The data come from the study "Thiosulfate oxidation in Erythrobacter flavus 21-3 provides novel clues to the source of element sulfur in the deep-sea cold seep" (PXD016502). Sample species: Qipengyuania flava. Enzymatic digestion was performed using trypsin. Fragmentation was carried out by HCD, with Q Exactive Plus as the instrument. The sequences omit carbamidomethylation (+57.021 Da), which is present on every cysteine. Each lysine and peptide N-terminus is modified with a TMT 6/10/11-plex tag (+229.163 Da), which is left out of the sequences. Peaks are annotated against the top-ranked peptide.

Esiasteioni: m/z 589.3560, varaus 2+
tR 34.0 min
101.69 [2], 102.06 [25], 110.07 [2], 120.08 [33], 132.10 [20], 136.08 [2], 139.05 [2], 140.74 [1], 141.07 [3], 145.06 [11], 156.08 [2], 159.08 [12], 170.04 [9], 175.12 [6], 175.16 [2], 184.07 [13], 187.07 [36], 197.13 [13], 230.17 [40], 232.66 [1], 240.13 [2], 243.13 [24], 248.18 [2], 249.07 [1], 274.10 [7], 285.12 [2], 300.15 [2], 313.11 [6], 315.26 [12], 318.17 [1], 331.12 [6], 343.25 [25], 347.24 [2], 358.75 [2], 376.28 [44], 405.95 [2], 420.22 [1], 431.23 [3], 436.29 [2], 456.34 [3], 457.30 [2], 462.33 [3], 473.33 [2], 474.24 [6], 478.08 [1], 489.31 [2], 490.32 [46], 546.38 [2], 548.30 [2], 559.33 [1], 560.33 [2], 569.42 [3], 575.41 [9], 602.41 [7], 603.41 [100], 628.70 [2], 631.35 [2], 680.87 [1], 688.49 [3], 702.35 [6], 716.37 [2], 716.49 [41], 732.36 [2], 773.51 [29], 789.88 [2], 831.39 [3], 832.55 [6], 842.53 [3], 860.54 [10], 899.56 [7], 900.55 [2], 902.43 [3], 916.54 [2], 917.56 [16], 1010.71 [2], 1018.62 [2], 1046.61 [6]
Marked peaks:
m/z 132.10: y1 +L
m/z 318.17: y3 +GE
m/z 343.25: b1 +I
m/z 490.32: b2 +F
m/z 603.41: b3 +L
m/z 716.49: b4 +L
m/z 773.51: b5 +G
m/z 860.54: b6 +S
m/z 917.56: b7 +G
m/z 1046.61: b8 +E
m/z 243.13: y2-H2O
m/z 300.15: y3-H2O
m/z 842.53: b6-H2O
m/z 899.56: b7-H2O
m/z 315.26: a1
m/z 462.33: a2
m/z 575.41: a3
m/z 688.49: a4
m/z 832.55: a6
m/z 145.06: int(GS)
m/z 159.08: int(GE-CO)
m/z 187.07: int(GE)
m/z 274.10: int(SGE)
m/z 331.12: int(GSGE)
m/z 102.06: E immonium
m/z 120.08: F immonium
m/z 230.17: cleaved tag
Proposed peptide: IFLLGSGEL - confident
Mods: only the fixed ones | Elemental formula: C53[13C]4H93N10[15N]O15 | Calculated mass: 1176.6957 Da | Mass error: +1.5 ppm | Matched intensity: 74% | Backbone bonds with an ion: 8 of 8 | Species: Qipengyuania flava | Order taken from the database: none